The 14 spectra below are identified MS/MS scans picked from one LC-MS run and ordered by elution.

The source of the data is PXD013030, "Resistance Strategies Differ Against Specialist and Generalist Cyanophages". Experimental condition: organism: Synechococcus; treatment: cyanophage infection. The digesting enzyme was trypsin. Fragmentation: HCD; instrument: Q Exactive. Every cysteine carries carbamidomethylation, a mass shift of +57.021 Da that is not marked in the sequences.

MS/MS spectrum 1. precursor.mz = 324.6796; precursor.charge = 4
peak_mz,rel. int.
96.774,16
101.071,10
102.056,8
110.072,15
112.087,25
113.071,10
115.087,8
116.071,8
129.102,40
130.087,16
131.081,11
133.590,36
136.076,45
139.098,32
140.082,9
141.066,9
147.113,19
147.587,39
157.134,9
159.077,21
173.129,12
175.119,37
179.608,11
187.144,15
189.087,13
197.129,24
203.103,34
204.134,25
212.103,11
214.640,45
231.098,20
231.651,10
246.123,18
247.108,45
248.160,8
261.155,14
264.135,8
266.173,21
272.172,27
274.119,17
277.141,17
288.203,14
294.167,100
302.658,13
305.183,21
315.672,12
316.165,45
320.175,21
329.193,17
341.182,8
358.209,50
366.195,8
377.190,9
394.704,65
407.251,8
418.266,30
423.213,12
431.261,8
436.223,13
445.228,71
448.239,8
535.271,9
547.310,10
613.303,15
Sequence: RHLTGTSDRPR (0.99)
Mods: none | Chemical formula: C52H90N22O17 | Calculated monoisotopic mass: 1294.6854 Da | Mass error: +3.0 ppm
Peak annotations: 110.072: imm H, 112.087: imm R-NH3, 147.587: b2++, 175.119: y1, 214.640: y3++, 266.173: a2, 272.172: y2, 277.141: b2-NH3, 294.167: b2, 315.672: y5++, 320.175: precursor-H2O++++, 366.195: y6++, 394.704: y7++, 407.251: b3, 436.223: y8-H2O++, 445.228: y8++, 547.310: b5-H2O, 613.303: y5-NH3

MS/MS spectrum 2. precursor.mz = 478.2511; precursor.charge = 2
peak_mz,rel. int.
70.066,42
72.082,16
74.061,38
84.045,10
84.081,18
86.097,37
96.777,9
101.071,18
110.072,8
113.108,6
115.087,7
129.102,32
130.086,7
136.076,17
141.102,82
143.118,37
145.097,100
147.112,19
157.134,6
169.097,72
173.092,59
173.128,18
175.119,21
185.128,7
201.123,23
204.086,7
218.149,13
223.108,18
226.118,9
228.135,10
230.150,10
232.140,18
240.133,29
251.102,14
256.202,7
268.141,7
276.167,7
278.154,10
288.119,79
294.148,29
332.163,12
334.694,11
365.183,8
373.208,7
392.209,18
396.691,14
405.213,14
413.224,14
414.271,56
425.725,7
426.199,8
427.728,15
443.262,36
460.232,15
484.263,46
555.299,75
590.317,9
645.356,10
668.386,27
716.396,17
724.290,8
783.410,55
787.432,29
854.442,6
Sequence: TADLAAHTR (0.99)
Mods: none | Chemical formula: C39H66N14O14 | Calculated monoisotopic mass: 954.4883 Da | Mass error: -0.7 ppm
Peak annotations: 74.061: a1, 86.097: imm L/I, 110.072: imm H, 145.097: a2, 157.134: int. LA-CO, 173.092: b2, 175.119: y1, 185.128: int. LA, 276.167: y2, 278.154: y5++, 288.119: b3, 334.694: y6++, 392.209: y7++, 413.224: y3, 427.728: y8++, 484.263: y4, 555.299: y5, 668.386: y6, 783.410: y7, 854.442: y8

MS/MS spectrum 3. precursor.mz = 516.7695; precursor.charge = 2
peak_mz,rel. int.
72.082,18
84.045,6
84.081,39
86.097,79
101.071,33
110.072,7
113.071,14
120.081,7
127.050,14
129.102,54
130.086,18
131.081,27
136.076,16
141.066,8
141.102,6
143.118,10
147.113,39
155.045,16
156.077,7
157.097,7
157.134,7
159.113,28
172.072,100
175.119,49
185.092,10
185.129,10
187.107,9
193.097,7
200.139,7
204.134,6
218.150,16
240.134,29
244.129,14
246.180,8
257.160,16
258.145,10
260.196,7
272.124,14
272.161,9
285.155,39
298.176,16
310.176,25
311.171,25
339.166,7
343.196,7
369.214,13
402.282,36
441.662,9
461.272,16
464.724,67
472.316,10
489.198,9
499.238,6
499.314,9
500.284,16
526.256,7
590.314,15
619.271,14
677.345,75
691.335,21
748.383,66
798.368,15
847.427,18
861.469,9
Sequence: GNLASEGSVAK (0.99)
Mods: none | Chemical formula: C42H73N13O17 | Calculated monoisotopic mass: 1031.5247 Da | Mass error: -0.3 ppm
Peak annotations: 72.082: imm V, 84.045: imm E-H2O, 84.081: imm K-NH3, 86.097: imm L/I, 129.102: y1-H2O, 130.086: y1-NH3, 147.113: y1, 155.045: b2-NH3, 157.134: int. LA-CO, 159.113: int. SV-CO, 172.072: b2, 185.129: int. LA, 187.107: int. SV, 200.139: y2-H2O, 218.150: y2, 240.134: int. SVA-H2O, 244.129: int. GSV, 257.160: a3, 258.145: int. SVA, 272.161: int. LAS, 285.155: b3, 339.166: b4-NH3, 461.272: y5, 590.314: y6, 677.345: y7, 748.383: y8, 798.368: b9-NH3, 861.469: y9

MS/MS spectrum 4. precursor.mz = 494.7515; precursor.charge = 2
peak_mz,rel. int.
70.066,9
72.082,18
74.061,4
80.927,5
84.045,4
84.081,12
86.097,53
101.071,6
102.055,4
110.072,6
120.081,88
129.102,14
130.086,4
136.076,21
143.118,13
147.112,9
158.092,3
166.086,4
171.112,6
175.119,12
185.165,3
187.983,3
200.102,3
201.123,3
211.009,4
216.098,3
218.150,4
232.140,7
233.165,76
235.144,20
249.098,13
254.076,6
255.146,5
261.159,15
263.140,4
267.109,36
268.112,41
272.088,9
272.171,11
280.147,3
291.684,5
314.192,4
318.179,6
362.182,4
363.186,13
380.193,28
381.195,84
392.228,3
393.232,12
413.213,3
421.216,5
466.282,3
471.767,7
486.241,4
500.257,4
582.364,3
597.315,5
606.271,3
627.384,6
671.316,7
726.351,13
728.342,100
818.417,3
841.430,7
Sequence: FLGGNNNPR (0.99)
Mods: none | Chemical formula: C42H65N15O13 | Calculated monoisotopic mass: 987.4886 Da | Mass error: -0.2 ppm
Peak annotations: 70.066: imm P, 86.097: imm L/I, 120.081: imm F, 143.118: int. LG-CO, 158.092: y1-NH3, 171.112: int. LG, 175.119: y1, 233.165: a2, 255.146: y2-NH3, 261.159: b2, 272.171: y2, 318.179: b3, 421.216: y8++, 486.241: precursor-NH3++, 500.257: y4, 671.316: y6, 728.342: y7, 841.430: y8

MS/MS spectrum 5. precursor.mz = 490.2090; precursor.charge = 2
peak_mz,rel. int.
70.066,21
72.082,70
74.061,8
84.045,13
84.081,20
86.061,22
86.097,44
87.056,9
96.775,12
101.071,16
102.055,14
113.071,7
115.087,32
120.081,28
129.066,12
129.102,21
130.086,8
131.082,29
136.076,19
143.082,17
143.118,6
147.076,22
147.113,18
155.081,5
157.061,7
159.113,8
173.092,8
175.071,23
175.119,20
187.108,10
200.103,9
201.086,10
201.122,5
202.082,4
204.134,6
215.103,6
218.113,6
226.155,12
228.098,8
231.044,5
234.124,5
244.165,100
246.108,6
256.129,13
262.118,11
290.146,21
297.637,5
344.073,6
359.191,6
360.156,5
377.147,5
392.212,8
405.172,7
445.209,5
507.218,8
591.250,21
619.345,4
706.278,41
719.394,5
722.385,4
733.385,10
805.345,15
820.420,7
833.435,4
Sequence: SSVDWDDR (0.99)
Mods: none | Chemical formula: C40H58N12O17 | Calculated monoisotopic mass: 978.4043 Da | Mass error: -0.9 ppm
Peak annotations: 72.082: imm V, 147.076: a2, 157.061: b2-H2O, 175.071: b2, 175.119: y1, 256.129: b3-H2O, 290.146: y2, 405.172: y3, 591.250: y4, 706.278: y5, 805.345: y6

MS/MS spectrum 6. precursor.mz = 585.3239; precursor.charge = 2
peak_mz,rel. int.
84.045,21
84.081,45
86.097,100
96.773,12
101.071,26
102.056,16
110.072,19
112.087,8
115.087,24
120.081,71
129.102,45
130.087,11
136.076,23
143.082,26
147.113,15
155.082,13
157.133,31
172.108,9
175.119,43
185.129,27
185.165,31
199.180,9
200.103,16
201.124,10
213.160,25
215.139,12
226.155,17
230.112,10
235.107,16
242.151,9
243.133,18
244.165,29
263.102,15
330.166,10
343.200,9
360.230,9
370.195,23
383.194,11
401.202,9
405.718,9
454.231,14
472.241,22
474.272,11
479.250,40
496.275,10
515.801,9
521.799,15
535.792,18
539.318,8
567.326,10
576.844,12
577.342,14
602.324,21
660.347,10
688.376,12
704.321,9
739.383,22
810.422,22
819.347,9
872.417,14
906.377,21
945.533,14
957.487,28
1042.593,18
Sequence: VLFAHQAVER (0.99)
Mods: none | Chemical formula: C53H84N16O14 | Calculated monoisotopic mass: 1168.6353 Da | Mass error: -1.7 ppm
Peak annotations: 84.045: imm E-H2O, 86.097: imm L/I, 101.071: imm Q, 102.056: imm E, 110.072: imm H, 112.087: imm R-NH3, 120.081: imm F, 175.119: y1, 185.165: a2, 213.160: b2, 360.230: b3, 370.195: y6++, 405.718: y7++, 474.272: y4, 479.250: y8++, 535.792: y9++, 602.324: y5, 739.383: y6, 810.422: y7, 957.487: y8

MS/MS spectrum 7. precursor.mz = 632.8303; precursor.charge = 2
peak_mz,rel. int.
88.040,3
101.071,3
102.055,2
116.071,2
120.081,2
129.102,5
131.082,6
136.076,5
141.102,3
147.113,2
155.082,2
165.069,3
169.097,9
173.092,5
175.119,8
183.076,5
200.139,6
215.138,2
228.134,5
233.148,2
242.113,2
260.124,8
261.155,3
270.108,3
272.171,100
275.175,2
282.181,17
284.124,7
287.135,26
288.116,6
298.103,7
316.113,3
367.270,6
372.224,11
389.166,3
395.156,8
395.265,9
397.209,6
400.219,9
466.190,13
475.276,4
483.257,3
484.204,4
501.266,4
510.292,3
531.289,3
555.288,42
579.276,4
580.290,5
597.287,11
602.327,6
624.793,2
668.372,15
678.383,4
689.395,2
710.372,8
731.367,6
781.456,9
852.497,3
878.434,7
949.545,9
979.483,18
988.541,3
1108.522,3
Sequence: EADPALIPADPR (0.99)
Mods: none | Chemical formula: C55H89N15O19 | Calculated monoisotopic mass: 1263.6459 Da | Mass error: +0.1 ppm
Peak annotations: 88.040: imm D, 102.055: a1, 141.102: int. PA-CO, 169.097: int. PA, 173.092: a2, 175.119: y1, 183.076: b2-H2O, 272.171: y2, 282.181: int. PAL, 284.124: int. ADP, 288.116: a3, 298.103: b3-H2O, 316.113: b3, 395.156: b4-H2O, 395.265: int. PALI, 397.209: int. DPAL, 466.190: b5-H2O, 475.276: y9++, 484.204: b5, 555.288: y5, 579.276: b6-H2O, 597.287: b6, 668.372: y6, 710.372: b7, 781.456: y7, 852.497: y8, 949.545: y9

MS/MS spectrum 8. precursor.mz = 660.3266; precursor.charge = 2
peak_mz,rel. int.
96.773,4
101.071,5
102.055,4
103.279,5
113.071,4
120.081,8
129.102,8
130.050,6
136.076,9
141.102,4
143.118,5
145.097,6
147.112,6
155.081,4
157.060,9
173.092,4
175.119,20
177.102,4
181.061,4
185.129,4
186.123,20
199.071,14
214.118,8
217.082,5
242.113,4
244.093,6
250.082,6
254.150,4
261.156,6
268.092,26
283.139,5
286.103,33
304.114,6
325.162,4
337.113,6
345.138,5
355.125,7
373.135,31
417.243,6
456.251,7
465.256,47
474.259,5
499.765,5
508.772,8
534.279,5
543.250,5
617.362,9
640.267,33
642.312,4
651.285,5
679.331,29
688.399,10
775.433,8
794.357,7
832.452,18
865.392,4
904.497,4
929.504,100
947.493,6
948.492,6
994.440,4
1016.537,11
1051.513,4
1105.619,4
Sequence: (ac)-SSSSPGSASLLER (0.99)
Mods: acetylation on the N-terminus | Chemical formula: C53H90N16O23 | Calculated monoisotopic mass: 1318.6365 Da | Mass error: +1.6 ppm
Peak annotations: 102.055: a1, 130.050: b1, 155.081: int. PG, 175.119: y1, 199.071: b2-H2O, 217.082: b2, 242.113: int. SPG, 286.103: b3-H2O, 304.114: b3, 373.135: b4-H2O, 417.243: y3, 456.251: y9-H2O++, 465.256: y9++, 499.765: y10-H2O++, 508.772: y10++, 617.362: y5, 688.399: y6, 775.433: y7, 832.452: y8, 929.504: y9, 1016.537: y10

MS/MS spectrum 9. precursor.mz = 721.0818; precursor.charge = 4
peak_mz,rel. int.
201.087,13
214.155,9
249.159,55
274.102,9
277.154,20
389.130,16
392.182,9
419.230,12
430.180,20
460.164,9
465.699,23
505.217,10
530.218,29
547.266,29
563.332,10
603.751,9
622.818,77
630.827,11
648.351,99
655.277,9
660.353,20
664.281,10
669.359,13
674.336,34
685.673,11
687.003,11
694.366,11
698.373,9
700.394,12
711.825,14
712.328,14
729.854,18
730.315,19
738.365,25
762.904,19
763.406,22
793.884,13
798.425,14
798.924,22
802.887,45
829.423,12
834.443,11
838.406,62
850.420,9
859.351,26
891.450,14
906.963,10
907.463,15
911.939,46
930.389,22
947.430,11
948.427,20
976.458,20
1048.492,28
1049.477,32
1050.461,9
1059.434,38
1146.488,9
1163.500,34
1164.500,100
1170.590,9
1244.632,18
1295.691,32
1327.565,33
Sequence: QDRDSGAEAEFAEQSSESKEHAGLFR (0.90)
Mods: none | Chemical formula: C119H181N37O47 | Calculated monoisotopic mass: 2880.2911 Da | Mass error: +2.4 ppm
Peak annotations: 430.180: b8++, 465.699: b9++, 530.218: b10++, 563.332: y5, 603.751: b11++, 630.827: y11++, 674.336: y12++, 700.394: y6, 729.854: y13-NH3++, 730.315: b7, 738.365: y13++, 793.884: y14-H2O++, 802.887: y14++, 829.423: y7, 838.406: y15++, 859.351: b8, 911.939: y16++, 930.389: b9, 976.458: y17++, 1059.434: b10

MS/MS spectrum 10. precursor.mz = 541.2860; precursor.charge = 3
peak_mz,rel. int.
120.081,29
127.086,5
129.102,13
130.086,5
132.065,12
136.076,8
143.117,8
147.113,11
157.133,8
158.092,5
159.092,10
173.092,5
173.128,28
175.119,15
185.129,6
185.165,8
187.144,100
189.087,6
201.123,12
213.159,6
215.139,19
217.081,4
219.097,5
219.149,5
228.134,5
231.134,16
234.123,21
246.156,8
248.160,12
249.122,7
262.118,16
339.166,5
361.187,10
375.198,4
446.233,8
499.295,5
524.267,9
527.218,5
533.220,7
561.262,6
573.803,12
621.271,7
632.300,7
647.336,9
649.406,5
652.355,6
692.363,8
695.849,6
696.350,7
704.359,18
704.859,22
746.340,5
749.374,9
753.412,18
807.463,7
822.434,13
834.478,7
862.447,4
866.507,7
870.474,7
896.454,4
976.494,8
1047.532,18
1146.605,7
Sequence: TLNFVANIKDEETK (0.99)
Mods: none | Chemical formula: C71H116N18O25 | Calculated monoisotopic mass: 1620.8359 Da | Mass error: +0.2 ppm
Peak annotations: 120.081: imm F, 129.102: y1-H2O, 130.086: y1-NH3, 147.113: y1, 187.144: a2, 215.139: b2, 228.134: int. LN, 231.134: y2-NH3, 234.123: int. NF-CO, 248.160: y2, 262.118: int. NF, 361.187: int. NFV, 524.267: y9++, 573.803: y10++, 621.271: y5, 647.336: y11++, 695.849: y12-NH3++, 696.350: y12-NH3++ M+1, 704.359: y12++, 704.859: y12++ M+1, 749.374: y6, 862.447: y7, 976.494: y8, 1047.532: y9, 1146.605: y10

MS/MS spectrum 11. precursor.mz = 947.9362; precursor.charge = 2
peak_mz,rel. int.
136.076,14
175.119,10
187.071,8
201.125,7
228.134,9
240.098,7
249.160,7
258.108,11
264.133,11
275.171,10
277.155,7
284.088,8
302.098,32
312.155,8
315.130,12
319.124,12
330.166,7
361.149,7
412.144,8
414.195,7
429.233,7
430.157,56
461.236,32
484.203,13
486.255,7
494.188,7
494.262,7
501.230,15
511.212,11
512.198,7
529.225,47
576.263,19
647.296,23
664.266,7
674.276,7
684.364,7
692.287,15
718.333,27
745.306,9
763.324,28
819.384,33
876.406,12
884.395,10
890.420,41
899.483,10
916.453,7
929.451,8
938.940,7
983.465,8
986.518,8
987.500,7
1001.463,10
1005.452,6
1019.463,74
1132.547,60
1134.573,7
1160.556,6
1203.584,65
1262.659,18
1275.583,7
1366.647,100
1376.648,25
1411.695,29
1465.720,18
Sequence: DGEQVYAIEATAADGEQK (0.99)
Mods: none | Chemical formula: C79H123N21O33 | Calculated monoisotopic mass: 1893.8592 Da | Mass error: -0.7 ppm
Peak annotations: 136.076: imm Y, 187.071: int. GE, 228.134: int. QV, 240.098: int. EQ-H2O, 258.108: int. EQ, 275.171: y2, 284.088: b3-H2O, 302.098: b3, 315.130: int. GEQ, 412.144: b4-H2O, 414.195: int. GEQV, 430.157: b4, 461.236: y4, 501.230: y10-H2O++, 511.212: b5-H2O, 512.198: b5-NH3, 529.225: b5, 576.263: y5, 647.296: y6, 674.276: b6-H2O, 692.287: b6, 718.333: y7, 763.324: b7, 819.384: y8, 876.406: b8, 890.420: y9, 1005.452: b9, 1019.463: y10, 1132.547: y11, 1203.584: y12, 1366.647: y13, 1465.720: y14

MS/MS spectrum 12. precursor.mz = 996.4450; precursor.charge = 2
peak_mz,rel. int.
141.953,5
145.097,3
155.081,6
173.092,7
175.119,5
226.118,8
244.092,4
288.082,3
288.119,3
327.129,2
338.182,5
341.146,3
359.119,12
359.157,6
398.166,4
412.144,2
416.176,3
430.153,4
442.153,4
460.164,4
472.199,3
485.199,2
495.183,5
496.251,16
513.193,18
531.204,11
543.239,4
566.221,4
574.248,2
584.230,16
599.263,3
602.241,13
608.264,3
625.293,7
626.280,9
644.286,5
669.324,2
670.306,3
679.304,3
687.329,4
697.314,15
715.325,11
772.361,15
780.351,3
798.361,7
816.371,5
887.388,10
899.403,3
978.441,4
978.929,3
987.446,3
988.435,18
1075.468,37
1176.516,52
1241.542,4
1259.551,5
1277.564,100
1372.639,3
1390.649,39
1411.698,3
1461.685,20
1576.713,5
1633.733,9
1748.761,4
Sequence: ATADGDALTTSTDFEGTYR (0.99)
Mods: none | Chemical formula: C83H126N22O35 | Calculated monoisotopic mass: 1990.8756 Da | Mass error: -0.1 ppm
Peak annotations: 145.097: a2, 155.081: b2-H2O, 173.092: b2, 175.119: y1, 226.118: b3-H2O, 244.092: int. ADG, 288.082: int. DGD, 288.119: int. TAD, 338.182: y2, 341.146: b4-H2O, 359.119: int. ADGD, 359.157: b4, 398.166: b5-H2O, 416.176: b5, 496.251: y4, 513.193: b6-H2O, 531.204: b6, 574.248: a7, 584.230: b7-H2O, 602.241: b7, 608.264: y5-NH3, 625.293: y5, 687.329: a8, 697.314: b8-H2O, 715.325: b8, 772.361: y6, 780.351: y14-NH3++, 798.361: b9-H2O, 816.371: b9, 887.388: y7, 899.403: b10-H2O, 987.446: precursor-H2O++, 988.435: y8, 1075.468: y9, 1176.516: y10, 1259.551: y11-H2O, 1277.564: y11, 1372.639: y12-H2O, 1390.649: y12, 1461.685: y13, 1576.713: y14, 1633.733: y15, 1748.761: y16

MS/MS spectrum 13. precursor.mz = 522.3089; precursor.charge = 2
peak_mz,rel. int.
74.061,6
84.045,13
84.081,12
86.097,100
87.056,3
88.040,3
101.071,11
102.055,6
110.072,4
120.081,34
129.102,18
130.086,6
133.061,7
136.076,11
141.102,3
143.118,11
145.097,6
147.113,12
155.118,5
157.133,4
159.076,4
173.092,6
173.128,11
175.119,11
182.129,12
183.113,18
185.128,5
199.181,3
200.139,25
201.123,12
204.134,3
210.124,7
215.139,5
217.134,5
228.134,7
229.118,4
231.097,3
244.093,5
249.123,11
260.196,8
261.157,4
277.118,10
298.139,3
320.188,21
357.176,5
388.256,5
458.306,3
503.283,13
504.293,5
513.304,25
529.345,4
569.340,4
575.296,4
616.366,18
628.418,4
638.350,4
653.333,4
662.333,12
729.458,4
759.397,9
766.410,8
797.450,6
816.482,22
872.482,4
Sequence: QVSLIDQLK (0.99)
Mods: none | Chemical formula: C46H82N12O15 | Calculated monoisotopic mass: 1042.6023 Da | Mass error: +0.9 ppm
Peak annotations: 84.045: imm Q-NH3, 84.081: imm K-NH3, 86.097: imm L/I, 88.040: imm D, 101.071: a1, 129.102: y1-H2O, 130.086: y1-NH3, 147.113: y1, 173.128: int. SL-CO, 183.113: int. SL-H2O, 200.139: a2, 201.123: int. SL, 210.124: b2-H2O, 228.134: b2, 229.118: int. ID, 244.093: int. DQ, 260.196: y2, 298.139: b3-NH3, 357.176: int. IDQ, 388.256: y3, 503.283: y4, 513.304: precursor-H2O++, 616.366: y5, 638.350: b6-H2O, 766.410: b7-H2O, 816.482: y7

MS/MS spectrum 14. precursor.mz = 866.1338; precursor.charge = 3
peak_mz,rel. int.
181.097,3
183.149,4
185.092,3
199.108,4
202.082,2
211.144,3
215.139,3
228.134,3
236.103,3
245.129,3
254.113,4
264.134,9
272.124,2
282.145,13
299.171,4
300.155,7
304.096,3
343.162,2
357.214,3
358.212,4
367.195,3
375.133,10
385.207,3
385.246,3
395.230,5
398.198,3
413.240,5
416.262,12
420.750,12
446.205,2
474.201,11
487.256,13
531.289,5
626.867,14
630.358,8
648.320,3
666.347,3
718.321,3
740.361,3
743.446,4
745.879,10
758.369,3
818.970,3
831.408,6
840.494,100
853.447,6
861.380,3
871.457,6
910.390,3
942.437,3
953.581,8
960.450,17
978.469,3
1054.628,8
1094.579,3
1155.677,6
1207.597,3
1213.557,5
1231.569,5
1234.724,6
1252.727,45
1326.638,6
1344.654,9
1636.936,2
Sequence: VDMGAPFLEPSSIPTTLPLVDGLAR (0.90)
Mods: none | Chemical formula: C117H190N28O36S | Calculated monoisotopic mass: 2595.3618 Da | Mass error: +6.8 ppm
Peak annotations: 181.097: int. PT-H2O, 183.149: int. IP-CO, 185.092: int. PS, 199.108: int. PT, 211.144: int. IP, 215.139: int. TL, 245.129: int. PF, 254.113: int. PSS-H2O, 272.124: int. PSS, 282.145: int. PTT-H2O, 300.155: int. PTT, 304.096: int. DMG, 358.212: int. PFL, 375.133: int. DMGA, 385.207: int. PSSI, 413.240: int. IPTT, 416.262: y4, 420.750: y8++, 446.205: a5, 474.201: b5, 487.256: int. PFLE, 531.289: y5, 626.867: y12++, 630.358: y6, 718.321: b7, 743.446: y7, 818.970: y16++, 831.408: b8, 840.494: y8, 942.437: b9-H2O, 953.581: y9, 960.450: b9, 1054.628: y10, 1155.677: y11, 1213.557: b12-H2O, 1231.569: b12, 1234.724: y12-H2O, 1252.727: y12, 1326.638: b13-H2O, 1344.654: b13, 1636.936: y16